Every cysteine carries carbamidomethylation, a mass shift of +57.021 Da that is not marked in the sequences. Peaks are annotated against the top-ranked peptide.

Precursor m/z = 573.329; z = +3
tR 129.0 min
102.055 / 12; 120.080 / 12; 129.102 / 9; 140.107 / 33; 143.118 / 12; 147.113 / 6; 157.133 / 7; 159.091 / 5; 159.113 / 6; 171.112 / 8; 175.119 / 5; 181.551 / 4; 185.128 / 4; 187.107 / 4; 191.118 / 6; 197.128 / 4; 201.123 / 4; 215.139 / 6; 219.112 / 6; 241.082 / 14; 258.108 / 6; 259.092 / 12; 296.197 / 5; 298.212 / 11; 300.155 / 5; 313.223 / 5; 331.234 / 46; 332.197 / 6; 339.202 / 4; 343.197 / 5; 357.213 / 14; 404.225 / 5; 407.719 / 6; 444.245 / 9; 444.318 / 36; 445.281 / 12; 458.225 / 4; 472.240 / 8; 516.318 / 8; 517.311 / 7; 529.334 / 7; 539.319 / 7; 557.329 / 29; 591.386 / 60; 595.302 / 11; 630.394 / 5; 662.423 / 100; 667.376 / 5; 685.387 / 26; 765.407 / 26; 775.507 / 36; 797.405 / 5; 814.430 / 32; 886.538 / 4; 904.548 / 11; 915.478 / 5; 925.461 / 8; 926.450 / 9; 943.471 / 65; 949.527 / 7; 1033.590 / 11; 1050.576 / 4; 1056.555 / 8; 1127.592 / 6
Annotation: y1 +K (147.113); y2 +K(prop) (331.234); y3 +L (444.318); y4 +F (591.386); y4 2+ (296.197); y5 +A (662.423); y6 +I (775.507); y7 +E (904.548); y8 +E (1033.590); b3 +KVE (357.213); b4 +S (444.245); b5 +L (557.329); b6 +Q (685.387); b6 2+ (343.197); b7 +E (814.430); b7 2+ (407.719); b8 +E (943.471); b8 2+ (472.240); b9 +I (1056.555); b10 +A (1127.592); y1-H2O (129.102); y2-H2O (313.223); y7-H2O (886.538); b3-H2O (339.202); b5-H2O (539.319); b6-H2O (667.376); b7-NH3 (797.405); b8-H2O (925.461); b8-NH3 (926.450); a5 (529.334); a8 (915.478); int. IA-CO (157.133); int. IA (185.128); int. AF-CO (191.118); int. SL (201.123); int. AF (219.112); int. EE-H2O (241.082); int. QE (258.108); int. EE (259.092); int. LK(prop) (298.212); int. IAF (332.197); int. FLK(prop) (445.281); int. ESLQ (458.225); int. AFLK(prop) (516.318); imm E (102.055); imm F (120.080)
Peptide matches: {"KVESLQEEIAFLK(prop)K": "90%"}
Modified residues: propionylation on K13
Calculated monoisotopic mass: 1716.9662 Da
Explained intensity: 82%
Species: Homo sapiens
Measured neutral mass: 1716.965 Da
Order taken from the database: K1-E3

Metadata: Species listed for the study: Escherichia coli and Homo sapiens. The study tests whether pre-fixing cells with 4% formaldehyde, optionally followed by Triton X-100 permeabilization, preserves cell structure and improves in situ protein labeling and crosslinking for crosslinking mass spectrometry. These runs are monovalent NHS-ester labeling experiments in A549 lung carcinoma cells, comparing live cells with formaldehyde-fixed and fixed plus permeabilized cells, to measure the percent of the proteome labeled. Recorded for this sample: strain: A549; material: cells; treatment: 4% formaldehyde fixation; dose: 1 mM labeling reagent; time: 30 min labeling; medium: Ham's F-12K with 10% FBS. The digesting enzyme was trypsin. Run on Orbitrap Eclipse, fragmented with HCD.